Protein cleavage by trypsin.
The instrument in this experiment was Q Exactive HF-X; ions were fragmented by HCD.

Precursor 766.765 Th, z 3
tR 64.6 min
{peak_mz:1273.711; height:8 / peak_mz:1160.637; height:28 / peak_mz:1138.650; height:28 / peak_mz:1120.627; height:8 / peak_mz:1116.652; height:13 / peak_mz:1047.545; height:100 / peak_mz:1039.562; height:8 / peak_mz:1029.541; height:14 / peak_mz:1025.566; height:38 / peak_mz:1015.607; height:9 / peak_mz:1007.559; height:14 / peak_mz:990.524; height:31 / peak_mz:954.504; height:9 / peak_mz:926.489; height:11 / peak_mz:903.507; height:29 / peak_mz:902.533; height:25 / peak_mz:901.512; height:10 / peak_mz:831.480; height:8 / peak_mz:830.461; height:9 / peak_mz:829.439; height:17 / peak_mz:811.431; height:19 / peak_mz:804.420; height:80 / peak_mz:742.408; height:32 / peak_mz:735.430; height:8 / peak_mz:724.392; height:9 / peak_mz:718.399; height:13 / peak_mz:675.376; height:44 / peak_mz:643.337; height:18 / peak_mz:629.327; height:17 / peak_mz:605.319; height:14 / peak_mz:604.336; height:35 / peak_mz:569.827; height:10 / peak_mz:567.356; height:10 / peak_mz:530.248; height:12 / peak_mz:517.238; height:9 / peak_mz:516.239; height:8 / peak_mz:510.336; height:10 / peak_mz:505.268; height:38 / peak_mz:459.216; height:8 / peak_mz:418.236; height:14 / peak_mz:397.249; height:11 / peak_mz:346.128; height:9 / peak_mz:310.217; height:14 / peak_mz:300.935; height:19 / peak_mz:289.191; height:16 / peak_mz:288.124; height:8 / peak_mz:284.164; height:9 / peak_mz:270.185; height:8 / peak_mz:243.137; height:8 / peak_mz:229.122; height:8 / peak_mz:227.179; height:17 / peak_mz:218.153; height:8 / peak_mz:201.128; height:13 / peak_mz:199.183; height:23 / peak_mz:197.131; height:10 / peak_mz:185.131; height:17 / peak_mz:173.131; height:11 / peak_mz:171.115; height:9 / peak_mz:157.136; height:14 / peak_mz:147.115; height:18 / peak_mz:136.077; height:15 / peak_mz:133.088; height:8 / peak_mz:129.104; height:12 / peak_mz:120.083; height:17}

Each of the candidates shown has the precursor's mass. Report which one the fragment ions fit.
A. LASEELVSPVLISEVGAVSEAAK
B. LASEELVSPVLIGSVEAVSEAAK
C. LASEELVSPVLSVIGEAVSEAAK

LASEELVSPVLIGSVEAVSEAAK, listed as B. Tally of matched b and y ions: 18 for A, 20 for B and 18 for C.

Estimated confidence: almost certain
Ions assigned: [(147.115, "y1"), (218.153, "y2"), (289.191, "y3"), (418.236, "y4"), (505.268, "y5"), (604.336, "y6"), (675.376, "y7"), (804.420, "y8"), (990.524, "y10"), (1047.545, "y11"), (1160.637, "y12"), (1273.711, "y13"), (735.430, "y15^2+"), (185.131, "b2"), (530.248, "b5"), (643.337, "b6"), (742.408, "b7"), (829.439, "b8"), (926.489, "b9"), (1025.566, "b10"), (1138.650, "b11"), (129.104, "y1-H2O"), (201.128, "y2-NH3"), (1029.541, "y11-H2O"), (724.392, "b7-H2O"), (811.431, "b8-H2O"), (1007.559, "b10-H2O"), (157.136, "a2"), (171.115, "internal IG"), (197.131, "internal PV"), (199.183, "internal LI-CO"), (227.179, "internal LI"), (229.122, "internal VE"), (243.137, "internal EL"), (284.164, "internal VSP"), (288.124, "internal ASE"), (310.217, "internal PVL"), (346.128, "internal SEE"), (397.249, "internal LVSP"), (459.216, "internal SEEL"), (567.356, "internal PVLIGS")]